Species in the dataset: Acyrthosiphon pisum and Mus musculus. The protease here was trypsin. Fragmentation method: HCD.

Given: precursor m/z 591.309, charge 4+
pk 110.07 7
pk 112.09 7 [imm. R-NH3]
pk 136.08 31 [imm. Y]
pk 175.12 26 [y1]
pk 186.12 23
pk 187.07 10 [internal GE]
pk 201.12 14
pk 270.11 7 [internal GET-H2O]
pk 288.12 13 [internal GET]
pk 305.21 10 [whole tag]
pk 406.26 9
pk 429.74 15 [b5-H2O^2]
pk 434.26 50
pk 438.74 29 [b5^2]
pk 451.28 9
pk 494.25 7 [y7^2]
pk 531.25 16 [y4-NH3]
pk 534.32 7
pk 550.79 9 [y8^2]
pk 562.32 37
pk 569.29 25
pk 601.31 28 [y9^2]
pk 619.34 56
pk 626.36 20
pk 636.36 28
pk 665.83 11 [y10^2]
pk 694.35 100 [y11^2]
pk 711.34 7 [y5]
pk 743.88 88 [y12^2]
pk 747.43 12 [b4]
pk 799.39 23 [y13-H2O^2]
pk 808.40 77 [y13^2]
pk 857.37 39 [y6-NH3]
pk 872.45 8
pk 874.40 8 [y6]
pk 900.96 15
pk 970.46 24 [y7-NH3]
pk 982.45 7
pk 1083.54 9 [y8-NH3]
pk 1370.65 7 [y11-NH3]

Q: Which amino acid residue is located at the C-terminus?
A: R, arginine.

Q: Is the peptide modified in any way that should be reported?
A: Yes, report a TMTpro tag on K4 and carbamidomethylation on C15.

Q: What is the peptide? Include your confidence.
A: EQGK[TMTpro]EVGETLLYYGC[Carbamidomethyl]RR
Confidence: 99%

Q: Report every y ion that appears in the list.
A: y1, y5, y6, y7, y8, y9, y10, y11, y12 and y13.

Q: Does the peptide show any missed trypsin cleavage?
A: 2 in total, after K4 and R16.